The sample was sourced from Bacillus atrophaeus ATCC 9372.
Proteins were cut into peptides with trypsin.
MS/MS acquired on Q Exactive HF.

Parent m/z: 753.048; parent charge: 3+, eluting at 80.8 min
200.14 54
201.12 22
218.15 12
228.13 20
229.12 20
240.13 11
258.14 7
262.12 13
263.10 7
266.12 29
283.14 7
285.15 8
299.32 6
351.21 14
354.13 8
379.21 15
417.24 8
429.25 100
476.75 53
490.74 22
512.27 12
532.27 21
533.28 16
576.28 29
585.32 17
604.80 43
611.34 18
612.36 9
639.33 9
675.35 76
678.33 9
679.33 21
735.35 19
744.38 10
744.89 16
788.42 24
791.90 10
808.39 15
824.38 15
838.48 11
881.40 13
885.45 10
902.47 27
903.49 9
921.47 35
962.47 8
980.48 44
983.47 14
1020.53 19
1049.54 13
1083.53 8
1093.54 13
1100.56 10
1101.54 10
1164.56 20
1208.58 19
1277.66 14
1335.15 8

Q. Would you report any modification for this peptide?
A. Yes, list oxidation on M17.

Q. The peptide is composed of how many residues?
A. 21 residues in total.

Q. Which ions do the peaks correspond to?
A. 218.15 y2 +AK, 429.25 y4 +PN, 576.28 y5 +M[Oxidation], 675.35 y6 +V, 788.42 y7 +I, 902.47 y8 +N, 1049.54 y9 +F, 1164.56 y10 +D, 1277.66 y11 +L, 639.33 y11^2, 1093.54 y20^2, 266.12 b3 +AGH, 379.21 b4 +I, 824.38 b8, 881.40 b9 +G, 980.48 b10 +V, 490.74 b10^2, 1208.58 b12 +LD, 604.80 b12^2, 678.33 b13^2 +F, 735.35 b14^2 +N, 791.90 b15^2 +I, 200.14 y2-18, 201.12 y2-17, 611.34 y6-64, 838.48 y8-64, 885.45 y8-17, 1100.56 y10-64, 962.47 b10-18, 351.21 a4, 228.13 int. NI, 229.12 int. LD, 262.12 int. FN, 283.14 int. PNA

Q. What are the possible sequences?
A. AGHIKSDDGVLDFNIVM[Oxidation]PNAK (99%)